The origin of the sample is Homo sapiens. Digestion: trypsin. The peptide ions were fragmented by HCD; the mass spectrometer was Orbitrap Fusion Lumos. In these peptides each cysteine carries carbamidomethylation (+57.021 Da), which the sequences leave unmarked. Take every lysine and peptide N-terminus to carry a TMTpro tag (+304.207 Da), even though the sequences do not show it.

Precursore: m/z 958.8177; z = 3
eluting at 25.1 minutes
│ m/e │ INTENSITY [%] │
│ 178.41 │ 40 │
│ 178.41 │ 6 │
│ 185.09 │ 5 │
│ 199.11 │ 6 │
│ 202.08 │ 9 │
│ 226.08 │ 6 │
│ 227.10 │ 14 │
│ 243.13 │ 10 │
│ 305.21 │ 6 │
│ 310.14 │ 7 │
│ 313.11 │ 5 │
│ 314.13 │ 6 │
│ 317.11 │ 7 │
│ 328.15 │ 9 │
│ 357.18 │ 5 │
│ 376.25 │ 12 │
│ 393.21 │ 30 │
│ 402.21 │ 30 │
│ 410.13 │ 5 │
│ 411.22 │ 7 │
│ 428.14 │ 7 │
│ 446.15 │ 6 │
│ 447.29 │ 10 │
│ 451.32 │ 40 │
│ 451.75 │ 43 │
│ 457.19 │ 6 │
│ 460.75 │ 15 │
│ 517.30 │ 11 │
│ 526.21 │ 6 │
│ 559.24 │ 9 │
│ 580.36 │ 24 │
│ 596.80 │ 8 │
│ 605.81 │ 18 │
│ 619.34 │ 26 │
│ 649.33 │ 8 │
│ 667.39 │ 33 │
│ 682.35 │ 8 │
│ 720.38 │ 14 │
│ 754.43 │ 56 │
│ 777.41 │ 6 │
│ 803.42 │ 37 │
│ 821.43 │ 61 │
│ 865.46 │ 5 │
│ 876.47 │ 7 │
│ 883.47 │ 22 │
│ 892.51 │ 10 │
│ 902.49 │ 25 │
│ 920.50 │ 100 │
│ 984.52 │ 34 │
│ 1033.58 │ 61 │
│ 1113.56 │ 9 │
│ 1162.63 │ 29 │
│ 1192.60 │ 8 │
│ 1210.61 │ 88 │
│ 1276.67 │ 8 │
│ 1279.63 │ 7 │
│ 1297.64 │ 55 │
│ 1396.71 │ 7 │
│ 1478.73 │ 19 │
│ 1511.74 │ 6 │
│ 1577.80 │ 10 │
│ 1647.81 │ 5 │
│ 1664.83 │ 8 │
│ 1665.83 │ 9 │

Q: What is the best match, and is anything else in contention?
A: AAGDTTVIENSDVSPETESSEK 99%

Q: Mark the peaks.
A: internal-SP at 185.09; internal-PE-CO at 199.11; internal-NS at 202.08; internal-PE at 227.10; internal-IE at 243.13; cleaved tag at 305.21; internal-PET-H2O at 310.14; internal-SPE at 314.13; internal-NSD at 317.11; internal-PET at 328.15; internal-IEN at 357.18; b1 at 376.25; internal-ENSD at 446.15; b2 at 447.29; y1 at 451.32; internal-PETE at 457.19; y2 at 580.36; y8-H2O²⁺ at 596.80; y8²⁺ at 605.81; b4 at 619.34; y9²⁺ at 649.33; y3 at 667.39; b5 at 720.38; y4 at 754.43; b6-H2O at 803.42; b6 at 821.43; y5-H2O at 865.46; y5 at 883.47; a7 at 892.51; b7-H2O at 902.49; b7 at 920.50; y6 at 984.52; b8 at 1033.58; y7 at 1113.56; b9 at 1162.63; y8-H2O at 1192.60; y8 at 1210.61; b10 at 1276.67; y9-H2O at 1279.63; y9 at 1297.64; y10 at 1396.71; b12 at 1478.73; y11 at 1511.74; b13 at 1577.80; b14-NH3 at 1647.81; b14 at 1664.83; b14 isotope at 1665.83

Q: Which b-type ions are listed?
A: b1, b2, b4, b5, b6, b7, b8, b9, b10, b12, b13 and b14.

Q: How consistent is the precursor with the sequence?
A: The computed m/z is 958.8164; the error is therefore +1.3 ppm.